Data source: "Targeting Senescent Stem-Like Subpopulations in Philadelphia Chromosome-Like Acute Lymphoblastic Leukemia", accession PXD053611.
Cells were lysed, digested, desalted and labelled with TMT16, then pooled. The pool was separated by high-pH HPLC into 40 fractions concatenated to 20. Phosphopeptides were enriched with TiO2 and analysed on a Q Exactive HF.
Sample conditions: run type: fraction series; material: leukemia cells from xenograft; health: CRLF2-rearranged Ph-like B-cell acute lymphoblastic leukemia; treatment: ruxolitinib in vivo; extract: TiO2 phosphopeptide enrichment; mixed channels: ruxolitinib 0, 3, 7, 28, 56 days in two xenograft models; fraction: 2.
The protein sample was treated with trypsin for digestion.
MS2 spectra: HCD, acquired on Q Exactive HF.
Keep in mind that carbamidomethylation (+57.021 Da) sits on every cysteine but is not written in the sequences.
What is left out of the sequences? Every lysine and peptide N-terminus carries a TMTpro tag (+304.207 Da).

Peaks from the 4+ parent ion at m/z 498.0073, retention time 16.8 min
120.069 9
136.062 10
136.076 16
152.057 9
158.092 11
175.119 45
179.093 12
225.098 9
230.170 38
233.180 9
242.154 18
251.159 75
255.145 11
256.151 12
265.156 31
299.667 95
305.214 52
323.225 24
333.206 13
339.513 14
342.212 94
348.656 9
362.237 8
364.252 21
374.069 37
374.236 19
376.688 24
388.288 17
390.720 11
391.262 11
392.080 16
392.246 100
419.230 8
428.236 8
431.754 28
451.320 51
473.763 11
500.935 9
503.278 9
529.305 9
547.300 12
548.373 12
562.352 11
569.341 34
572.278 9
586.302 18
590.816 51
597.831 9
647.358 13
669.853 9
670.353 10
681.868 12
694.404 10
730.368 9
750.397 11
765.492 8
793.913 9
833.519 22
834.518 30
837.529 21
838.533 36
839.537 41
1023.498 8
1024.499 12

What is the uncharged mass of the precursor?
It is 1988.000 Da, since (m/z − 1.00728) × 4 gives that value.

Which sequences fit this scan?
SHS(ph)LSGARDNEK
Confidence: very strong
Other possibilities: none close

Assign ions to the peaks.
392.246,b1
299.667,b3-H3PO4^2
305.214,tag ion
451.320,y1
590.816,y8^2
265.156,b2^2
364.252,a1
647.358,y9^2
547.300,y7^2
681.868,y10-H3PO4^2
256.151,b2-H2O^2
562.352,y2-H2O
750.397,y11-H3PO4^2
694.404,y3
348.656,b3^2
529.305,b2
428.236,b6-H3PO4^2

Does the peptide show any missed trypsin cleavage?
1, C-terminal to R8.

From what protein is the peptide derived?
Transmembrane protein 184B (Tmem184b, Q8BG09), residues 386 to 397.

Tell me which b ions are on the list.
b1, b2 and b3.

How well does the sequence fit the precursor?
Calc. m/z 498.0066, error +1.4 ppm.